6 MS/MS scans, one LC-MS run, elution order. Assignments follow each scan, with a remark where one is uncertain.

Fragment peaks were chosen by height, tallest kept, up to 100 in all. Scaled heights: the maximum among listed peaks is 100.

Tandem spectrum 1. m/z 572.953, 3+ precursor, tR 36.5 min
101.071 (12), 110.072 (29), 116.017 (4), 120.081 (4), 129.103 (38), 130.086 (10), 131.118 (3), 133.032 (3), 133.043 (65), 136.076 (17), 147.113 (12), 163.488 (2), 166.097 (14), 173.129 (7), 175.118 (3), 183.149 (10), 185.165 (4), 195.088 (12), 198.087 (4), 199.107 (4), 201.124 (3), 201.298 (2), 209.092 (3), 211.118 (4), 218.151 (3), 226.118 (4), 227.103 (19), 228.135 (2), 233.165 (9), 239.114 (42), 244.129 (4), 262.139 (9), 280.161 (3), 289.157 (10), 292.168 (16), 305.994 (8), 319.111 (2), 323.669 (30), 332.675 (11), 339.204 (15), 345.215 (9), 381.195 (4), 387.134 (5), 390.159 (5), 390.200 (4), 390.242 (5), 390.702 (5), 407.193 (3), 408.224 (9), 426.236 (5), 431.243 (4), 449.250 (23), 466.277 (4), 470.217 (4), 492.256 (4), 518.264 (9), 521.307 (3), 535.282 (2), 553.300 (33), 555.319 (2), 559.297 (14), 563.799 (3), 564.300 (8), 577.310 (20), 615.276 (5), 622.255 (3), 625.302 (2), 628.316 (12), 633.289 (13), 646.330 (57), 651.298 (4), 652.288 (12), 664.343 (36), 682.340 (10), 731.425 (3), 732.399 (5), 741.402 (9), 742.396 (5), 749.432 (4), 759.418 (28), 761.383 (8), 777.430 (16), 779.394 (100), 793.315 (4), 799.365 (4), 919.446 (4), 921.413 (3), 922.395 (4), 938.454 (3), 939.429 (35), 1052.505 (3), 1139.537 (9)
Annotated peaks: 147.113 y_1 | 262.139 y_2 | 553.300 y_4 | 682.340 y_5 | 779.394 y_6 | 390.200 y_6(2+) | 939.429 y_7 | 470.217 y_7(2+) | 1052.505 y_8 | 1139.537 y_9 | 239.114 b_2 | 449.250 b_4 | 577.310 b_5 | 289.157 b_5(2+) | 664.343 b_6 | 332.675 b_6(2+) | 777.430 b_7 | 129.103 y_1-18 | 130.086 y_1-17 | 244.129 y_2-18 | 535.282 y_4-18 | 761.383 y_6-18 | 381.195 y_6-18(2+) | 921.413 y_7-18 | 922.395 y_7-17 | 625.302 y_10-18(2+) | 431.243 b_4-18 | 559.297 b_5-18 | 646.330 b_6-18 | 323.669 b_6-18(2+) | 759.418 b_7-18 | 919.446 b_8-18 | 211.118 a_2 | 749.432 a_7 | 173.129 internal SL-28 | 199.107 internal TP | 201.124 internal SL | 209.092 internal PE-18 | 227.103 internal PE | 292.168 internal YK | 339.204 internal PLQ | 387.134 internal C(cam)PE | 407.193 internal YKD | 426.236 internal PLQS | 518.264 internal PEYK | 633.289 internal PEYKD | 101.071 imm Q | 110.072 imm H | 133.043 imm C(cam) | 136.076 imm Y | 390.702 y_6(2+) iso1
Proposed sequence: HTPLQSLC(cam)PEYKDK at M+1
Probability correct: 99%
Chemical formula: C75H118N20O24S
Calculated mass: 1714.8349 Da
Intensity explained: 79%
Backbone bonds with an ion: 10 of 13
Residues the ladder does not order: H1-T2, P3-L4, Y11-K12

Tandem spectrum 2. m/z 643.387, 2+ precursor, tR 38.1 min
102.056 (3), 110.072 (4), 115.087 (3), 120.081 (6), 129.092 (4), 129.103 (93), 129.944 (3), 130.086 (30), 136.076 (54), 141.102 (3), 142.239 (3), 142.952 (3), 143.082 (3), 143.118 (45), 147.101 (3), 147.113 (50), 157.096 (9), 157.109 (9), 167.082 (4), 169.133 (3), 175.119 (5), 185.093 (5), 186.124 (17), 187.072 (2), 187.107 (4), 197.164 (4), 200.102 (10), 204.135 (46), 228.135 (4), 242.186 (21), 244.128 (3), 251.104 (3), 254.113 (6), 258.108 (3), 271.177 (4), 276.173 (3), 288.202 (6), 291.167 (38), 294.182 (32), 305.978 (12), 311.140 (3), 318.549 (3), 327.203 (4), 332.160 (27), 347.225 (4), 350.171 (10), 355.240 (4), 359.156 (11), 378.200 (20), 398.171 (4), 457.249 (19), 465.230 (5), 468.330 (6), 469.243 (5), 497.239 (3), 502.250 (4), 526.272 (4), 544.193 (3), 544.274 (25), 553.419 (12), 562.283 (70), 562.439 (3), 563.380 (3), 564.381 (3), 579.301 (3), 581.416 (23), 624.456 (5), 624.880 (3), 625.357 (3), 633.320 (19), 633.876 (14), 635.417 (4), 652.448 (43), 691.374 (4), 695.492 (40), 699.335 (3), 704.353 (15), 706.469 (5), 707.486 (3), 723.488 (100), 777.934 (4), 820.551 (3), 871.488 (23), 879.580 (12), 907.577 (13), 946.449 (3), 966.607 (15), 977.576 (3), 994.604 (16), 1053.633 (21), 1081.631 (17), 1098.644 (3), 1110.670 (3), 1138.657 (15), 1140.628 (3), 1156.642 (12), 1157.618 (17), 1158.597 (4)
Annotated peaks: 147.113 y_1 | 204.135 y_2 | 291.167 y_3 | 378.200 y_4 | 465.230 y_5 | 562.283 y_6 | 633.320 y_7 | 704.353 y_8 | 355.240 b_3 | 468.330 b_4 | 581.416 b_5 | 652.448 b_6 | 723.488 b_7 | 820.551 b_8 | 907.577 b_9 | 994.604 b_10 | 1081.631 b_11 | 1138.657 b_12 | 129.103 y_1-18 | 130.086 y_1-17 | 186.124 y_2-18 | 187.107 y_2-17 | 544.274 y_6-18 | 457.249 y_10-17(2+) | 564.381 b_5-17 | 635.417 b_6-17 | 706.469 b_7-17 | 977.576 b_10-17 | 553.419 a_5 | 624.456 a_6 | 695.492 a_7 | 879.580 a_9 | 966.607 a_10 | 1110.670 a_12 | 633.876 precursor-18(2+) | 115.087 internal AA-28 | 143.082 internal AA | 157.096 internal PS-28 | 167.082 internal PS-18 | 185.093 internal PS | 359.156 internal PSSS
Proposed sequence: RVVLIAAPSSSGK at M+1
Probability correct: 99%
Chemical formula: C56H101N17O17
Calculated mass: 1283.7561 Da
Intensity explained: 65%
Backbone bonds with an ion: 10 of 12
Residues the ladder does not order: R1-V3

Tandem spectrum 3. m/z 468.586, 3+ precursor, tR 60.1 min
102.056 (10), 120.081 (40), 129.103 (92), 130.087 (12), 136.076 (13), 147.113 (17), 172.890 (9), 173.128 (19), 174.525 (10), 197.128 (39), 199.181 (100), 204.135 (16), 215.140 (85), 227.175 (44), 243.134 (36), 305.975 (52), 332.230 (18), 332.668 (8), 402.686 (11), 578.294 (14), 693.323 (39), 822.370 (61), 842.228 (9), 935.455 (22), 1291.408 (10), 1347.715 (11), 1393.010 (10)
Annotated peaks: 147.113 y_1 | 332.230 y_2 | 578.294 y_4 | 693.323 y_5 | 822.370 y_6 | 935.455 y_7 | 243.134 b_2 | 129.103 y_1-18 | 130.087 y_1-17 | 402.686 y_6-18(2+) | 102.056 a_1 | 215.140 a_2 | 199.181 internal LI-28 | 227.175 internal LI
Proposed sequence: ELIILEDDMK(cam)K
Probability correct: 75%

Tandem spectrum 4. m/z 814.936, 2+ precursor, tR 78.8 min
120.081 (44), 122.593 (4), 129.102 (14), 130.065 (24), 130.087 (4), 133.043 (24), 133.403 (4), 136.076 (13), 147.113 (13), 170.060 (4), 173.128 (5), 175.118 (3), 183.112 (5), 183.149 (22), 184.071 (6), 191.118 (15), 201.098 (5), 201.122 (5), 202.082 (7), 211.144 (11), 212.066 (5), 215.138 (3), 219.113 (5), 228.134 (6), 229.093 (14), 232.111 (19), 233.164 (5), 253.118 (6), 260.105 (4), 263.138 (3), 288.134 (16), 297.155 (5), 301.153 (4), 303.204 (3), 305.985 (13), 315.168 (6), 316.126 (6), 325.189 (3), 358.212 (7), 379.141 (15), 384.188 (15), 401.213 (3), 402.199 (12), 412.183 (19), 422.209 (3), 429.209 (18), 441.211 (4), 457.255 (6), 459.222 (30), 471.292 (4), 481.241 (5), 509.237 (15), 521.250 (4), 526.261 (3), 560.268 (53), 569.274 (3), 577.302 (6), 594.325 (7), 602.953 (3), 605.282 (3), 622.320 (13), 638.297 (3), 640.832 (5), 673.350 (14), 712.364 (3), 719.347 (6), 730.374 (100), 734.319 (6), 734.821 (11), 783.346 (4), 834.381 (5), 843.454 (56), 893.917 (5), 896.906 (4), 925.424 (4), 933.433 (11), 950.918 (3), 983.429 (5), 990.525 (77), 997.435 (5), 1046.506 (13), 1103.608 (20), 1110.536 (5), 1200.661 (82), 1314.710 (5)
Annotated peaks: 147.113 y_1 | 301.153 y_3 | 402.199 y_4 | 459.222 y_5 | 560.268 y_6 | 673.350 y_7 | 730.374 y_8 | 843.454 y_9 | 990.525 y_10 | 1103.608 y_11 | 1200.661 y_12 | 1314.710 y_13 | 201.122 b_2 | 315.168 b_3 | 429.209 b_4 | 526.261 b_5 | 129.102 y_1-18 | 130.087 y_1-17 | 384.188 y_4-18 | 441.211 y_5-18 | 712.364 y_8-18 | 183.112 b_2-18 | 297.155 b_3-18 | 412.183 b_4-17 | 509.237 b_5-17 | 622.320 b_6-17 | 173.128 a_2 | 401.213 a_4 | 183.149 internal PI-28 | 184.071 internal SN-18 | 201.098 internal NN-28 | 202.082 internal SN | 211.144 internal PI | 215.138 internal IT | 229.093 internal NN | 316.126 internal SNN | 325.189 internal NPI | 358.212 internal PIF | 120.081 imm F
Proposed sequence: LSNNPIFIGITGTN(-nh3)GK
Probability correct: 70%

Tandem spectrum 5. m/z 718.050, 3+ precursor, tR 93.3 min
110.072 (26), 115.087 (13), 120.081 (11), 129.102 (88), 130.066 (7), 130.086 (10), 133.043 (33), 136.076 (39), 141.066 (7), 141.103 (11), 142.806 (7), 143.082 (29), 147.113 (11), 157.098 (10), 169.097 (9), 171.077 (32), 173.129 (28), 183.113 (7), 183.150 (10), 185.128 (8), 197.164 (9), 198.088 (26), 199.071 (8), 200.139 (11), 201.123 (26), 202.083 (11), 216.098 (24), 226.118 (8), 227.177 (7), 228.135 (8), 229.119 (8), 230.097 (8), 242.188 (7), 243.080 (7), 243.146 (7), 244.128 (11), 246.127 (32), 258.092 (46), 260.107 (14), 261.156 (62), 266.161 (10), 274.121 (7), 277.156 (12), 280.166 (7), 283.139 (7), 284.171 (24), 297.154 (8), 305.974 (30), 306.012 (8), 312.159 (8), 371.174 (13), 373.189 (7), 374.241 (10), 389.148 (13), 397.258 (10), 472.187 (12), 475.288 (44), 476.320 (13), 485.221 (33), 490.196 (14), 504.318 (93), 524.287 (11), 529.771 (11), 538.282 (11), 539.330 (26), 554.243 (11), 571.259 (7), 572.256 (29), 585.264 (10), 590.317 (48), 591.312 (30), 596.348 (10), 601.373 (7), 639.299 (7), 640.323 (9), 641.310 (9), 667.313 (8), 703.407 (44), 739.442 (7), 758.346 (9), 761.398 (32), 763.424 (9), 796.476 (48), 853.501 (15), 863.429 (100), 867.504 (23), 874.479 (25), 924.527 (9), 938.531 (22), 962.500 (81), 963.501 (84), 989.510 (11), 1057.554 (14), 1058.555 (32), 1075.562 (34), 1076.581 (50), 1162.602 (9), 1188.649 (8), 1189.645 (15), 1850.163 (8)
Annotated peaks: 147.113 y_1 | 261.156 y_2 | 374.241 y_3 | 475.288 y_4 | 590.317 y_5 | 703.407 y_6 | 863.429 y_7 | 962.500 y_8 | 1162.602 y_10 | 242.188 b_2 | 504.318 b_4 | 601.373 b_5 | 761.398 b_6 | 874.479 b_7 | 1075.562 b_9 | 538.282 b_9(2+) | 1188.649 b_10 | 129.102 y_1-18 | 130.086 y_1-17 | 243.146 y_2-18 | 244.128 y_2-17 | 1057.554 b_9-18 | 529.771 b_9-17(2+) | 476.320 a_4 | 371.174 internal PC(cam)I | 373.189 internal IVC(cam) | 389.148 internal C(cam)ID | 485.221 internal PC(cam)IN | 490.196 internal C(cam)IDT | 133.043 imm C(cam) | 136.076 imm Y | 963.501 y_8 iso1 | 1058.555 b_9-18 iso1 | 1189.645 b_10 iso1
Proposed sequence: KLYVPC(cam)INSIVC(cam)IDTINK at M+2
Probability correct: 99%
Chemical formula: C95H160N24O28S2
Calculated mass: 2149.1275 Da
Intensity explained: 52%
Backbone bonds with an ion: 15 of 17
Residues the ladder does not order: K1-L2, Y3-V4

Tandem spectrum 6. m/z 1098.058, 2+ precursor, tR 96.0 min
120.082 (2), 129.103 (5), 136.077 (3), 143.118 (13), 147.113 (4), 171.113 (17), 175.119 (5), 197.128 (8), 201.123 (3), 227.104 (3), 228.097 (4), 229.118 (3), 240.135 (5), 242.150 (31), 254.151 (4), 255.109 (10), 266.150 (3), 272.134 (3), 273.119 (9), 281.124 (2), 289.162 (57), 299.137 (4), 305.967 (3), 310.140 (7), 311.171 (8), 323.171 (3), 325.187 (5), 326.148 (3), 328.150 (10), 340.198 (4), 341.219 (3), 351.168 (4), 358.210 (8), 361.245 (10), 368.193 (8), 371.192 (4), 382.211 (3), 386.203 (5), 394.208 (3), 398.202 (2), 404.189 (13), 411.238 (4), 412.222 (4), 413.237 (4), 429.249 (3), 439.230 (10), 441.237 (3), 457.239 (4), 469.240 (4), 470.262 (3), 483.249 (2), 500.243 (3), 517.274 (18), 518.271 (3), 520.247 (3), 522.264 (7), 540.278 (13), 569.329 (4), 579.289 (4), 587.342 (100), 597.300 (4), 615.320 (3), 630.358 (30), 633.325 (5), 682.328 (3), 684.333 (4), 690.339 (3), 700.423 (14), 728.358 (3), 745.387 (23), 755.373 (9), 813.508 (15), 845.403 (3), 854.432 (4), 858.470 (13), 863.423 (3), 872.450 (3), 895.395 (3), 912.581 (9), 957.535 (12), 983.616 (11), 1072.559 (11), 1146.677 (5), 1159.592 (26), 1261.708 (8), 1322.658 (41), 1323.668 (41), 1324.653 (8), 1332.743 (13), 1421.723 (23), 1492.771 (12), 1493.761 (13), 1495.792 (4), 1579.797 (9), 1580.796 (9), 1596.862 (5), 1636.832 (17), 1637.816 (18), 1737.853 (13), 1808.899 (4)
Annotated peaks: 175.119 y_1 | 289.162 y_2 | 404.189 y_3 | 517.274 y_4 | 630.358 y_5 | 745.387 y_6 | 858.470 y_7 | 957.535 y_8 | 1072.559 y_9 | 1159.592 y_10 | 1322.658 y_11 | 1421.723 y_12 | 1492.771 y_13 | 1579.797 y_14 | 1636.832 y_15 | 1737.853 y_16 | 1808.899 y_17 | 273.119 b_4 | 386.203 b_5 | 457.239 b_6 | 615.320 b_8 | 872.450 b_11 | 272.134 y_2-17 | 500.243 y_4-17 | 728.358 y_6-17 | 255.109 b_4-18 | 368.193 b_5-18 | 439.230 b_6-18 | 540.278 b_7-18 | 597.300 b_8-18 | 684.333 b_9-18 | 755.373 b_10-18 | 854.432 b_11-18 | 358.210 a_5 | 429.249 a_6 | 143.118 internal AV-28 | 171.113 internal AV | 201.123 internal SL | 229.118 internal ID | 136.077 imm Y | 1323.668 y_11 iso1 | 1580.796 y_14 iso1
Proposed sequence: GAGSLATGSAVYSDVIDIIDNR at M+1
Probability correct: 99%
Chemical formula: C93H152N26O35
Calculated mass: 2193.0913 Da
Intensity explained: 54%
Backbone bonds with an ion: 18 of 21
Residues the ladder does not order: G1-S4

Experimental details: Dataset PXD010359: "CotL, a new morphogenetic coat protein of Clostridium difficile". The origin of the sample is Clostridioides difficile 630. The study characterises CotL, a spore coat protein of Clostridioides difficile needed for assembly of the spore coat and exosporium. Shotgun proteomics of purified spores was used to identify spore proteins. Only one run, from strain 630 spores, is deposited here. Recorded for this sample: strain: 630; material: spores; extract: total spore proteins, urea 8 M. Protease used: trypsin. Fragmentation was carried out by HCD, with Q Exactive HF as the instrument.